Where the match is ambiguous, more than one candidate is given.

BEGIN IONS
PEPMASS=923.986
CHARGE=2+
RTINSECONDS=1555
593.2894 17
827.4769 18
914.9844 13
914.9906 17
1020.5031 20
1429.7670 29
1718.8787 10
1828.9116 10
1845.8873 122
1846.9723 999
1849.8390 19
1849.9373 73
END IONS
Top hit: FGNVPLKAPSKN[+0.9840]GSTGGSK
Conf.: low
Measured neutral mass: 1845.957 Da
Annotation: 593.2894 (y_7); 827.4769 (b_8); 914.9844 (parent-H2O(2+)); 1020.5031 (y_11); 1429.7670 (y_15); 1846.9723 (parent)

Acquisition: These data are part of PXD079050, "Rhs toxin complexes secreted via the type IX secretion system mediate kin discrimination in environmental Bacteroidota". The analysed material came from Chryseobacterium nematophagum. Sample conditions: material: culture supernatant (secreted proteins); time: overnight culture; extract: TCA precipitation. Digested with trypsin. The mass spectrometer was timsTOF HT.